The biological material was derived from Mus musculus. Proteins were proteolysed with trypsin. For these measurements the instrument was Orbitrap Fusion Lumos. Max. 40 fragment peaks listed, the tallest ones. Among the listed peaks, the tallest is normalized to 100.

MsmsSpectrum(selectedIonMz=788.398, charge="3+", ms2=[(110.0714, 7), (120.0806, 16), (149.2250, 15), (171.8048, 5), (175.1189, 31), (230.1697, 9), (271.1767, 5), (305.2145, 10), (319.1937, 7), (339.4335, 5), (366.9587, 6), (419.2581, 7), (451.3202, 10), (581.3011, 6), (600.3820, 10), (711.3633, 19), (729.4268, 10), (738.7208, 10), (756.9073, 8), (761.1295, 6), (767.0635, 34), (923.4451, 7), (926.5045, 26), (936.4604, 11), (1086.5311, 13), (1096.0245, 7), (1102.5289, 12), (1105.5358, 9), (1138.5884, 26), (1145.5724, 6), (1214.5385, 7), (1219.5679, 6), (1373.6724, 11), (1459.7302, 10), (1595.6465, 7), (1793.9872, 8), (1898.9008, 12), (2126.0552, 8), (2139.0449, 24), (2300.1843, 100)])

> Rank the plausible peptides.
#1 (tmtpro)-NYEFFRPDNM(ox)EAQLIR (99%)

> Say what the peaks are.
F immonium = 120.0806, y1+ = 175.1189, y2-NH3+ = 271.1767, tag ion = 305.2145, b1+ = 419.2581, b6++ = 581.3011, y5+ = 600.3820, b3+ = 711.3633, y6+ = 729.4268, prec-CH4SO+++ = 767.0635, y8-CH4SO+ = 926.5045, b15-NH3++ = 1086.5311, y9+ = 1105.5358, y10-CH4SO+ = 1138.5884, b8+ = 1373.6724, b13-CH4SO+ = 1898.9008

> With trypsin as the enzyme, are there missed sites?
Count: 0.

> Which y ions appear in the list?
y1, y5, y6 and y9.

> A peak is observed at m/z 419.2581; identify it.
Peak m/z 419.2581 -> b1+: the first residue (N), charge 1+.